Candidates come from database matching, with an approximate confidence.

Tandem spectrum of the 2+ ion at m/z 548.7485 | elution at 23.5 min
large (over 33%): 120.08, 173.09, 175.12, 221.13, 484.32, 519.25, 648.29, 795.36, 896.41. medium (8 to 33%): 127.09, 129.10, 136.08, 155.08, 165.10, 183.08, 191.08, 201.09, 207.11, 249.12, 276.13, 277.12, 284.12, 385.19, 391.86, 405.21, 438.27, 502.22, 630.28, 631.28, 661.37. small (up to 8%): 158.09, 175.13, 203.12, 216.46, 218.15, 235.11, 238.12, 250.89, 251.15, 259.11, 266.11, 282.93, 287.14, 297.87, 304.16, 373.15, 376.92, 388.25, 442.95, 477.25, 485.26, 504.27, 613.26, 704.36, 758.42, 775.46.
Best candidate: EATFENTER
Estimated probability: 0.99
Close rivals: nothing close
Mods: none; Chemical formula: C45H69N13O19; Calculated monoisotopic mass: 1095.4833 Da; Backbone bonds with an ion: 7 of 8; Protein match: PH domain-containing protein (PTSG_02497, F2U2D2); Location: 445-453; Species: Salpingoeca rosetta; Observed mass: 1095.482 Da; Order not shown by the fragments: E1-A2
Assigned peaks:
175.12,y1
304.16,y2
405.21,y3
519.25,y4
648.29,y5
795.36,y6
896.41,y7
201.09,b2
158.09,y1-NH3
287.14,y2-NH3
502.22,y4-NH3
630.28,y5-H2O
183.08,b2-H2O
284.12,b3-H2O
173.09,a2
221.13,internal-TF-CO
249.12,internal-TF
259.11,internal-FE-H2O
277.12,internal-FE
120.08,Imm-F

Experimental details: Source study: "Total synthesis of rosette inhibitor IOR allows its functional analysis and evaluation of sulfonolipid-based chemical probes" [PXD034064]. Proteolysis: trypsin.